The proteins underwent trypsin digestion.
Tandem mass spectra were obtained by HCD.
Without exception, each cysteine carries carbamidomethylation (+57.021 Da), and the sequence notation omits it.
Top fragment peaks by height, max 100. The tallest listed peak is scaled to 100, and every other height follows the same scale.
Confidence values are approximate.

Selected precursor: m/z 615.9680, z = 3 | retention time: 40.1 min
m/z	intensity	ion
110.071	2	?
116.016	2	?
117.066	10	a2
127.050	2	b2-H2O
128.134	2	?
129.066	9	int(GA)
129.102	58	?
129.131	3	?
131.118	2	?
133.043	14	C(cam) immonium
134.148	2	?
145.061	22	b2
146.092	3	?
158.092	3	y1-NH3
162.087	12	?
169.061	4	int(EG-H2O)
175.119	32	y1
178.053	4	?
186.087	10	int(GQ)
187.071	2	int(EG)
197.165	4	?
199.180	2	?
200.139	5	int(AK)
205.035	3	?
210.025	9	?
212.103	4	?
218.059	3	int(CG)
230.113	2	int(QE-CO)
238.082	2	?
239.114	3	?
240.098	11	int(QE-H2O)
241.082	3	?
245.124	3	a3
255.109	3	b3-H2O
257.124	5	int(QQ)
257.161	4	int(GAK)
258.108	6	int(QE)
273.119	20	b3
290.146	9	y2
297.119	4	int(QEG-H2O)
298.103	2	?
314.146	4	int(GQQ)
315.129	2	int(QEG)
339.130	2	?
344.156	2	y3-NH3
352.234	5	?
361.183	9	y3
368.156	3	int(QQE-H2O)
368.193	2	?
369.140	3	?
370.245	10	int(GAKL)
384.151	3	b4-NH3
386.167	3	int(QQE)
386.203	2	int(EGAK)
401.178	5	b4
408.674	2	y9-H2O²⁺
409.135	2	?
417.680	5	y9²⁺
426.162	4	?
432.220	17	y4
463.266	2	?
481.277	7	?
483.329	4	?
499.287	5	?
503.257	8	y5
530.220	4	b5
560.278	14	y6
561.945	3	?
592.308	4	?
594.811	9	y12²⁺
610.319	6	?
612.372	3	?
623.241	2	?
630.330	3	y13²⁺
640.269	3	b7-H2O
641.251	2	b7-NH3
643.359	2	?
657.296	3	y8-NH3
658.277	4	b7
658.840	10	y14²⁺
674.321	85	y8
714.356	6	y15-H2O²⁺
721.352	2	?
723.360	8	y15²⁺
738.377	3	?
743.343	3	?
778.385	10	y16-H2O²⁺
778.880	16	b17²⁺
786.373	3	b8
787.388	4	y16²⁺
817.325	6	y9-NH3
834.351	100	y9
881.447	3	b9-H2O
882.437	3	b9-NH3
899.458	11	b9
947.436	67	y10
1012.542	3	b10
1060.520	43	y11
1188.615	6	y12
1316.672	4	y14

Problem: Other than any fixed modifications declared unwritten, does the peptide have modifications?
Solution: No, none.

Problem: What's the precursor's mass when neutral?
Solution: Using (m/z − 1.00728) × 3, the mass is 1844.882 Da.

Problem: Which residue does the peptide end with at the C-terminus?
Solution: Arginine (R).

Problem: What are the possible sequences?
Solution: SGQQEGAKLLCGGGAAADR [confident, 99%]

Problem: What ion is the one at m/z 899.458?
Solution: Identity of m/z 899.458: b9 - the first 9 residues (SGQQEGAKL), charge 1+.